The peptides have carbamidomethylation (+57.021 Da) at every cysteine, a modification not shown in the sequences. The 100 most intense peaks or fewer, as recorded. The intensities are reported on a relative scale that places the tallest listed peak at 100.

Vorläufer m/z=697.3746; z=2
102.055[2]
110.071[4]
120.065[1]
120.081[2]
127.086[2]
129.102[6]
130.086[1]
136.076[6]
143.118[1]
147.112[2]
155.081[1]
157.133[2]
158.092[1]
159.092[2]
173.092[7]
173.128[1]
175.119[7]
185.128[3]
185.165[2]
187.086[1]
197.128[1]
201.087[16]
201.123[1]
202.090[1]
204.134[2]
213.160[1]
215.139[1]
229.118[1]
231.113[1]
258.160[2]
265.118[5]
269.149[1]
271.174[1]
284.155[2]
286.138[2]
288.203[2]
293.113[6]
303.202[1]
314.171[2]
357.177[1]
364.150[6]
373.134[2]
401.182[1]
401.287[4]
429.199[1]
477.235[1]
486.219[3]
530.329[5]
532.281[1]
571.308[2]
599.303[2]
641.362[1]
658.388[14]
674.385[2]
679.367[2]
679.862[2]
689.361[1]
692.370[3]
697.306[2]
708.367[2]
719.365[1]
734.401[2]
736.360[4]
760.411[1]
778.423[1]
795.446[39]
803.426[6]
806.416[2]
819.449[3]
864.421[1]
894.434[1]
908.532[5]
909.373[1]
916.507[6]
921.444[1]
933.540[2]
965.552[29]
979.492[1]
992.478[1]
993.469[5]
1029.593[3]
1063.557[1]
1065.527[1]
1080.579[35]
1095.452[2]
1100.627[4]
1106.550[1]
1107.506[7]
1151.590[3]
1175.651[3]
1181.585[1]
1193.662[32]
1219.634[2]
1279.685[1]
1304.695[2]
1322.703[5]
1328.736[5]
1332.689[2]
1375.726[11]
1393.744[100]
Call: AEIDGLHQELLR
P(correct): 99%
Mods: none
Calculated monoisotopic mass: 1392.7361 Da
Intensity explained: 71%
Stretches of unproven order: none
Fragment annotation: 102.06 = immonium E; 110.07 = immonium H; 158.09 = y1-17; 173.09 = a2; 175.12 = y1; 201.09 = b2; 201.12 = int(ID-28); 202.09 = b2+i; 229.12 = int(ID); 271.17 = y2-17; 286.14 = int(IDG); 288.20 = y2; 314.17 = b3; 401.29 = y3; 429.20 = b4; 486.22 = b5; 530.33 = y4; 532.28 = y9-17(2+); 571.31 = a6; 599.30 = b6; 641.36 = y5-17; 658.39 = y5; 708.37 = a7; 736.36 = b7; 778.42 = y6-17; 795.45 = y6; 864.42 = b8; 908.53 = y7; 965.55 = y8; 993.47 = b9; 1063.56 = y9-17; 1080.58 = y9; 1106.55 = b10; 1175.65 = y10-18; 1193.66 = y10; 1219.63 = b11; 1304.70 = y11-18; 1322.70 = y11; 1393.74 = precursor

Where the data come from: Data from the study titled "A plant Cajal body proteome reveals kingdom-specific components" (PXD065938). Derived from Nicotiana benthamiana. Conditions of this sample: material: leaf nuclear fractions and isolated Cajal bodies; extract: fluorescence-activated sorted nuclei and particles, crosslink reversed; method: label-free, Orbitrap Exploris 480, top20 HCD; pooled peak list. Digestion: trypsin. Fragment peaks have been charge-reduced to 1+ wherever their charge could be determined.